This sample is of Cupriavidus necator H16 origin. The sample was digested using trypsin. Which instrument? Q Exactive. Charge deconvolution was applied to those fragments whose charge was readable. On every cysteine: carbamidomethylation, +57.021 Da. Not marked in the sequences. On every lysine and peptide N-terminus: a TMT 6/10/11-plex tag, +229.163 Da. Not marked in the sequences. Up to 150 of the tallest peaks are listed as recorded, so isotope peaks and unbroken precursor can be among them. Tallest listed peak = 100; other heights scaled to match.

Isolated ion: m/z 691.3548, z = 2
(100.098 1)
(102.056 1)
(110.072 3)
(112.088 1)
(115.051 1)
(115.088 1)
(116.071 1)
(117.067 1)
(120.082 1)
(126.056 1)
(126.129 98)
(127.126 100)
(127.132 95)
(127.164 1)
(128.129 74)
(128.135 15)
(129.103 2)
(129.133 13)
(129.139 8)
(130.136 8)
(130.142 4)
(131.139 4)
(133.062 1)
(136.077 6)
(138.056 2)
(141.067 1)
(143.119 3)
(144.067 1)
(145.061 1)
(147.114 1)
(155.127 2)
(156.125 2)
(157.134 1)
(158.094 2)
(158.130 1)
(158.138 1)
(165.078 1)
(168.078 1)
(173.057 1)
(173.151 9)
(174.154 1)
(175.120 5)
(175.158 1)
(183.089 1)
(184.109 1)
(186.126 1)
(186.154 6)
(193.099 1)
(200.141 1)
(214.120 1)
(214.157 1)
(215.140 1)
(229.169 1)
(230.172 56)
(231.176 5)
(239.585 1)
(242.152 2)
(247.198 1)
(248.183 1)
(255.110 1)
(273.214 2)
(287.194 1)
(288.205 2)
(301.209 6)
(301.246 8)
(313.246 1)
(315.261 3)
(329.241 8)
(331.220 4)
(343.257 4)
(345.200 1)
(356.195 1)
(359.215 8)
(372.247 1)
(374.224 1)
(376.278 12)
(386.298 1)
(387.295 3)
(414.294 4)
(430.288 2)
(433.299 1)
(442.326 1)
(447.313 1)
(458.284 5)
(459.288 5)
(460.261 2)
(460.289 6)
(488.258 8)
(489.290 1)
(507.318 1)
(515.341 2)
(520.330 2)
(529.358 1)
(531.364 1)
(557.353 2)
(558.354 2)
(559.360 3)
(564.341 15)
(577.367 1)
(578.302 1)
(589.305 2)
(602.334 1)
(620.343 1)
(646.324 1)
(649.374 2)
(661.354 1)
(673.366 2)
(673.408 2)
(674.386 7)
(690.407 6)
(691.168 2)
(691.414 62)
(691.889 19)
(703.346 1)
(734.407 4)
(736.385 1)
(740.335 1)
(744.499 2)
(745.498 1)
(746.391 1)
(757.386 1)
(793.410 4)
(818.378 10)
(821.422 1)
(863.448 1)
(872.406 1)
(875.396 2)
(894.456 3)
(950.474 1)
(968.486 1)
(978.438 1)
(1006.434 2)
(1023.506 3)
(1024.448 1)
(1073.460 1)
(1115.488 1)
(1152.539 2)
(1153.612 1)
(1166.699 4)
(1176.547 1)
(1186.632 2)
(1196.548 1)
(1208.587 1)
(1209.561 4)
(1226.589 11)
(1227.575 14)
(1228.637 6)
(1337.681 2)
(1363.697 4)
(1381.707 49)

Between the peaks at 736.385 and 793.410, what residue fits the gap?
The observed gap, 57.025, agrees with the residue mass of glycine (G), 57.021.

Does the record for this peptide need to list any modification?
No reportable modification.

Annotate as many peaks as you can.
376.278	y1 +K
507.318	y2 +M
564.341	y3 +G
736.385	y5 +GD
793.410	y6 +G
894.456	y7 +T
1023.506	y8 +E
359.215	b1 +E
488.258	b2 +E
589.305	b3 +T
646.324	b4 +G
703.346	b5 +G
818.378	b6 +D
875.396	b7 +G
1006.434	b8 +M
661.354	y4-18
331.220	a1
460.261	a2
978.438	a8
1381.707	prec
102.056	imm E
230.172	tag ion
126.129	reporter ion
127.126	reporter ion
127.132	reporter ion
128.129	reporter ion
128.135	reporter ion
129.133	reporter ion
129.139	reporter ion
130.136	reporter ion
130.142	reporter ion
131.139	reporter ion
231.176	tag ion isotope

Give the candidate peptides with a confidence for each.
{"EETGGDGMK": 0.99}

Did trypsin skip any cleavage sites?
No.